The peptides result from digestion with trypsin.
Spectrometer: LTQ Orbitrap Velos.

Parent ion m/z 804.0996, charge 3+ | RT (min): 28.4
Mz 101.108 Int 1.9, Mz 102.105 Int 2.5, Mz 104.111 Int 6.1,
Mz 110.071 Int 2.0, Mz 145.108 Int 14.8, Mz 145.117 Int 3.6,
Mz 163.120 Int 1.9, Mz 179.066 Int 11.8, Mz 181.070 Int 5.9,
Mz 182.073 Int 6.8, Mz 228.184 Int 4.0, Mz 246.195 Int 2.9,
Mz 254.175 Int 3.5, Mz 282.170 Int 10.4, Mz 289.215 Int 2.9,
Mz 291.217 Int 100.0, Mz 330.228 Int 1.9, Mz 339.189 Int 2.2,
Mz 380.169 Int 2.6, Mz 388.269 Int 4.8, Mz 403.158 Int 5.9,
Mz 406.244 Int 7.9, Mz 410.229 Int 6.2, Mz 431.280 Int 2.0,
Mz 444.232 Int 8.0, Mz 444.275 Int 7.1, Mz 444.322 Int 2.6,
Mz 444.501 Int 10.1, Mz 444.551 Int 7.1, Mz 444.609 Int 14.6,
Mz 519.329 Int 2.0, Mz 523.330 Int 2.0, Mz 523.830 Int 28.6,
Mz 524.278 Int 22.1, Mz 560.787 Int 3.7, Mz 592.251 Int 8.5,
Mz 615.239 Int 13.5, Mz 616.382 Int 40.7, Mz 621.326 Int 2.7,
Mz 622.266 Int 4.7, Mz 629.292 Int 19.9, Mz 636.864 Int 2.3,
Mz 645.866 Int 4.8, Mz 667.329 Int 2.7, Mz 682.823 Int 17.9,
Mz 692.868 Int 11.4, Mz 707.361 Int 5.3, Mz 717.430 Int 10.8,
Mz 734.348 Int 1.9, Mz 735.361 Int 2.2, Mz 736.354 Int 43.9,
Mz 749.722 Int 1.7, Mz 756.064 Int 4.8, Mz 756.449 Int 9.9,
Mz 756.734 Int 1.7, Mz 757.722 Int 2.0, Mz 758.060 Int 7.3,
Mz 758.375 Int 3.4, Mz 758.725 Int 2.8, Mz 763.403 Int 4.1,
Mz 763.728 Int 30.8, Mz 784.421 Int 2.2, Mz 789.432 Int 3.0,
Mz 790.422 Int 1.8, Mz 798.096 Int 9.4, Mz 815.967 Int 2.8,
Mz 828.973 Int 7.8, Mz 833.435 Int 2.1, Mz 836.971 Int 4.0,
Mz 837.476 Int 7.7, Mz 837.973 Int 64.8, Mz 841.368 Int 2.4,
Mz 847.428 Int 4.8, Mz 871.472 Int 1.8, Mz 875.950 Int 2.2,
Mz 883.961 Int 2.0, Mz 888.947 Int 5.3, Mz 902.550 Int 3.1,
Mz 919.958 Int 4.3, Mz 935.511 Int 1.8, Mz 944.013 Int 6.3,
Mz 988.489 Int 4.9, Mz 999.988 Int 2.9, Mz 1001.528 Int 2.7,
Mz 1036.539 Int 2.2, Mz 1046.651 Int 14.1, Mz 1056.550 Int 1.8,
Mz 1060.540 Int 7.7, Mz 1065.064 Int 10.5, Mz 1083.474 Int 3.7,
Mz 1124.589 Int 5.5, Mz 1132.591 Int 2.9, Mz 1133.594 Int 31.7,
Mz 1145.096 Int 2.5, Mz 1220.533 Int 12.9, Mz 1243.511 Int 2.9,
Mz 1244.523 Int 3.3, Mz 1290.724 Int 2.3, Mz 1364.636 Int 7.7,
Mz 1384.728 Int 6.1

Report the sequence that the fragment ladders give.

Charge 3+ and m/z 804.0996 put the neutral mass of the precursor at 2409.277 Da.

y-ion series, C-terminus onward, starting at 19.018 (water plus a proton):
y1 291.217: +272.199 = K(+144.10)
y2 406.244: +115.027 = D
y3 519.329: +113.085 = L/I
y4 616.382: +97.053 = P
y5 717.430: +101.048 = T
y7 1046.651: +329.221 = a gap consistent with G + K(+144.10)
y9 1290.724: +244.073 = a gap consistent with D + E, or M(+15.99) + P
How far from the last y ion to MH+? 1119.56 = a gap, left open

Starting from a proton (1.007), the b series reads from the N-terminus:
b1 282.170: +281.163 = H with the terminal +144.10
b2 339.189: +57.019 = G
b3 410.229: +71.040 = A
b4 524.278: +114.049 = N
b5 621.326: +97.048 = P
b6 736.354: +115.028 = D
b? 1364.636: +628.282 = a gap, left open

Joining the ladders at b 736.354 and y 1290.724: 384.21 = a gap, left open

Partial sequence: (itraq4)-HGANPD[gap 384.21][gap 244.073][gap 329.221]TPLDK(itraq4). I and L are not distinguished.

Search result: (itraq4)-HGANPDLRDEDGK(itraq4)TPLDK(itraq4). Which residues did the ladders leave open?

Gap 384.21 -> LRD (384.212)
Gap 244.073 -> ED (244.070)
Gap 329.221 -> GK(itraq4) (329.218)
The peptide's calculated mass is 2409.261 Da.

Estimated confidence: 0.99
Fragment ions: 291.217 y1 | 837.973 y12++ | 736.354 b6 | 616.382 y4 | 523.830 y7++ | 524.278 b4 | 682.823 b11++ | 1046.651 y7 | 717.430 y5 | 1065.064 y17++ | 282.170 b1 | 798.096 parent-H2O+++ | 406.244 y2 | 828.973 y12-H2O++ | 1364.636 b11 | 1060.540 b17++ | 944.013 y14++ | 410.229 b3 | 888.947 b14-H2O++ | 645.866 y9++ | 847.428 b13++ | 560.787 b9++ | 254.175 a1 | 621.326 b5 | 1290.724 y9 | 636.864 y9-H2O++ | 339.189 b2 | 519.329 y3 | 110.071 H immonium | 330.228 int GK(itraq4) | 1056.550 y17-NH3++